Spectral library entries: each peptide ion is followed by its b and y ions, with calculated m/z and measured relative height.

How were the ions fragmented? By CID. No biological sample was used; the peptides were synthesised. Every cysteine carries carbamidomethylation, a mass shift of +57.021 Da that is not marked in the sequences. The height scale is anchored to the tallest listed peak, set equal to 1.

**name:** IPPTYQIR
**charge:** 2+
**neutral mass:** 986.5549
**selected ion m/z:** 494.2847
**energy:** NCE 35
#mz;Abundance;assignment
175.119;0.22;y(1)+
211.144;0.11;b(2)+
288.203;0.23;y(2)+
290.166;0.06;y(4)++
308.197;0.01;b(3)+
389.216;0.32;y(6)++
409.245;0.35;b(4)+
416.262;0.35;y(3)+
437.743;1.00;y(7)++
572.308;0.06;b(5)+
579.325;0.03;y(4)+
680.373;0.03;y(5)+
700.366;0.06;b(6)+
777.425;0.46;y(6)+
813.451;0.08;b(7)+
874.478;0.10;y(7)+
//

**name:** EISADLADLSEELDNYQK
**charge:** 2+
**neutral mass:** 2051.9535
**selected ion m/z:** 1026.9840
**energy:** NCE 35
#mz;Abundance;assignment
401.203;0.01;b(4)+
438.235;0.14;y(3)+
516.230;0.06;b(5)+
552.278;0.28;y(4)+
563.257;0.01;y(9)++
629.314;0.12;b(6)+
667.305;0.46;y(5)+
700.351;0.18;b(7)+
769.373;0.03;y(13)++
780.389;0.35;y(6)+
815.378;0.27;b(8)+
826.886;0.04;y(14)++
862.405;0.04;y(15)++
905.921;0.25;y(16)++
909.431;0.44;y(7)+
928.462;0.32;b(9)+
1015.494;0.16;b(10)+
1038.474;0.33;y(8)+
1125.506;1.00;y(9)+
1144.537;0.10;b(11)+
1238.590;0.32;y(10)+
1273.579;0.19;b(12)+
1353.617;0.66;y(11)+
1386.663;0.19;b(13)+
1424.654;0.40;y(12)+
1501.690;0.09;b(14)+
1537.738;0.14;y(13)+
1615.733;0.08;b(15)+
1652.765;0.08;y(14)+
1723.802;0.02;y(15)+
1778.797;0.06;b(16)+
1810.834;0.03;y(16)+
1906.855;0.05;b(17)+
1923.918;0.01;y(17)+
//

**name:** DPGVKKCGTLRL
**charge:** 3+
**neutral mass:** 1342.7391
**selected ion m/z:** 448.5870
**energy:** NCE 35
#mz;Abundance;assignment
132.102;0.01;y(1)+
201.147;0.01;y(3)++
213.087;0.02;b(2)+
270.108;0.02;b(3)+
280.182;0.01;y(5)++
288.203;0.01;y(2)+
313.187;0.01;b(6)++
360.197;0.07;y(6)++
369.177;0.02;b(4)+
393.202;0.02;b(7)++
401.287;0.02;y(3)+
421.713;0.05;b(8)++
424.245;0.05;y(7)++
472.237;0.02;b(9)++
488.292;0.11;y(8)++
497.272;0.01;b(5)+
528.779;0.03;b(10)++
537.826;0.12;y(9)++
559.356;0.06;y(5)+
566.337;1.00;y(10)++
606.830;0.02;b(11)++
614.863;0.04;y(11)++
625.367;0.02;b(6)+
719.387;0.02;y(6)+
842.419;0.01;b(8)+
847.482;0.01;y(7)+
//

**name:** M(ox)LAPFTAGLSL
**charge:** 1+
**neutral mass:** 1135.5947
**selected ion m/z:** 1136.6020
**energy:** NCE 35
#mz;Abundance;assignment
332.164;0.02;b(3)+
332.218;0.02;y(3)+
389.239;0.01;y(4)+
429.217;0.01;b(4)+
460.277;0.02;y(5)+
561.324;0.05;y(6)+
576.285;0.04;b(5)+
677.333;0.07;b(6)+
708.393;0.01;y(7)+
748.370;0.20;b(7)+
805.391;1.00;b(8)+
805.445;1.00;y(8)+
876.483;0.22;y(9)+
918.475;0.57;b(9)+
989.567;0.01;y(10)+
1005.507;0.30;b(10)+
//

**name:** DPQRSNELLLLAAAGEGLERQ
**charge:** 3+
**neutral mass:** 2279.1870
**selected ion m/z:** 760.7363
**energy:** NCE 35
#mz;Abundance;assignment
303.178;0.07;y(2)+
341.146;0.01;b(3)+
366.188;0.01;y(6)++
394.698;0.01;y(7)++
414.186;0.01;b(7)++
430.217;0.01;y(8)++
432.220;0.10;y(3)+
465.736;0.01;y(9)++
470.728;0.01;b(8)++
497.247;0.01;b(4)+
501.254;0.01;y(10)++
527.270;0.02;b(9)++
545.304;0.06;y(4)+
583.812;0.03;b(10)++
584.279;0.05;b(5)+
602.326;0.18;y(5)+
614.338;0.01;y(12)++
640.354;0.06;b(11)++
670.880;0.01;y(13)++
675.872;0.22;b(12)++
698.322;0.01;b(6)+
711.391;0.45;b(13)++
731.368;0.07;y(6)+
746.910;0.22;b(14)++
775.420;0.09;b(15)++
788.390;0.29;y(7)+
791.944;0.01;y(15)++
827.364;0.01;b(7)+
839.942;0.31;b(16)++
848.965;0.01;y(16)++
859.427;0.09;y(8)+
868.452;0.17;b(17)++
892.481;0.01;y(17)++
924.994;0.27;b(18)++
930.464;0.04;y(9)+
940.448;0.01;b(8)+
970.532;0.01;y(18)++
989.516;0.40;b(19)++
1001.501;0.02;y(10)+
1034.561;0.01;y(19)++
1053.532;0.01;b(9)+
1067.566;1.00;b(20)++
1114.585;0.01;y(11)+
1166.616;0.02;b(10)+
1227.669;0.01;y(12)+
1279.700;0.01;b(11)+
1350.738;0.01;b(12)+
1421.775;0.01;b(13)+
1492.812;0.01;b(14)+
1549.833;0.01;b(15)+
1678.876;0.01;b(16)+
//

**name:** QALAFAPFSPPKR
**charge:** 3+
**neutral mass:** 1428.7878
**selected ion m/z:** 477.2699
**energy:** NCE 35
#mz;Abundance;assignment
175.119;0.01;y(1)+
200.103;0.02;b(2)+
249.163;0.02;y(4)++
292.679;0.02;y(5)++
303.214;0.01;y(2)+
313.187;0.02;b(3)+
366.214;0.01;y(6)++
384.224;0.02;b(4)+
400.267;0.01;y(3)+
414.740;0.26;y(7)++
450.259;0.79;y(8)++
497.319;0.04;y(4)+
523.793;1.00;y(9)++
531.293;0.02;b(5)+
559.311;0.24;y(10)++
584.352;0.07;y(5)+
602.330;0.03;b(6)+
615.853;0.28;y(11)++
628.345;0.02;b(12)++
651.372;0.02;y(12)++
699.382;0.01;b(7)+
731.420;0.01;y(6)+
828.473;0.01;y(7)+
846.451;0.01;b(8)+
899.510;0.01;y(8)+
933.483;0.01;b(9)+
1030.536;0.01;b(10)+
//